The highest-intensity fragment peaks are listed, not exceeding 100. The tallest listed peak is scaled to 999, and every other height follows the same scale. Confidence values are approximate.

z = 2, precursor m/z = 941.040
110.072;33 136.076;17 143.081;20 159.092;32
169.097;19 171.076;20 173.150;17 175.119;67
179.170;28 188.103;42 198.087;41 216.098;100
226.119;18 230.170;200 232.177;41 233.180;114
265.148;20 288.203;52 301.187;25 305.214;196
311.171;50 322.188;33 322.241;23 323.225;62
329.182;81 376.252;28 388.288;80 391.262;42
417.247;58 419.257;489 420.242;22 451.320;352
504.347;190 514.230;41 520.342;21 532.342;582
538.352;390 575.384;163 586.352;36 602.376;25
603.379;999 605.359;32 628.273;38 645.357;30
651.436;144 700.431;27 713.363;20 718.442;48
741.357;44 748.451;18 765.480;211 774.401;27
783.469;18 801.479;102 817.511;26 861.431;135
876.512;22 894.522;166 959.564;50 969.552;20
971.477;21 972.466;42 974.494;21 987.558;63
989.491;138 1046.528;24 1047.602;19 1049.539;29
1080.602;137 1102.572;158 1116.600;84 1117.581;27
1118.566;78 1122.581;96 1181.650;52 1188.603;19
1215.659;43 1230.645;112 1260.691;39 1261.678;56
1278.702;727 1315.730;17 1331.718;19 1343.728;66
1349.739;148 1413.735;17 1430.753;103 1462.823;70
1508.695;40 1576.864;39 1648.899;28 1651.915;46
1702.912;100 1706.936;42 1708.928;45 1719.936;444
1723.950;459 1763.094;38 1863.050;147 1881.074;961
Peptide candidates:
  (tmtpro)-NLAPTWENLSK(tmtpro), almost certain
Monoisotopic mass: 1880.0653 Da | Intensity explained: 65% | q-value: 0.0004 | From protein: Thioredoxin domain-containing protein 5 (TXNDC5, A0A9F2NA18) | Location: 339-349 | Taxon: Python bivittatus | Measured neutral mass: 1880.065 Da | Residues whose order the peaks leave open: none
Ion assignments: y1 +K(tmtpro) (451.320) | y2 +S (538.352) | y3 +L (651.436) | y4 +N (765.480) | y5 +E (894.522) | y6 +W (1080.602) | y7 +T (1181.650) | y8 +P (1278.702) | y9 +A (1349.739) | y10 +L (1462.823) | b1 +(tmtpro)-N (419.257) | b2 +L (532.342) | b3 +A (603.379) | b4 +P (700.431) | b5 +T (801.479) | b6 +W (987.558) | b7 +E (1116.600) | b8 +N (1230.645) | b9 +L (1343.728) | b10 +S (1430.753) | y2-H2O (520.342) | y4-NH3 (748.451) | y5-H2O (876.512) | y8-H2O (1260.691) | y8-NH3 (1261.678) | y9-H2O (1331.718) | b3-NH3 (586.352) | b5-H2O (783.469) | b6-H2O (969.552) | b10-NH3 (1413.735) | a1 (391.262) | a2 (504.347) | a3 (575.384) | a6 (959.564) | a9 (1315.730) | p (1881.074) | int(AP) (169.097) | int(PTWE) (514.230) | int(PTWEN) (628.273) | int(PTWENL) (741.357) | imm. W (159.092) | whole tag (305.214)

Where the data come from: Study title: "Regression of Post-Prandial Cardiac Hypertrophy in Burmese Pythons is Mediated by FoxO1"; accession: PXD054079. The specimen is from Python bivittatus. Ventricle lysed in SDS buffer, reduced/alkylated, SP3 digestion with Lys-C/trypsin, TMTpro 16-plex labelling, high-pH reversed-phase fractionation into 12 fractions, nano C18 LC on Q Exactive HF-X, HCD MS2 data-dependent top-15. Sample details: material: heart ventricle tissue; mixed: pooled feeding timepoints (TMT multiplex). Protein digestion was performed with trypsin. Tandem mass spectra were obtained on Q Exactive HF-X. Multiply charged fragments may be listed at their singly charged m/z, since the data were charge-deconvoluted.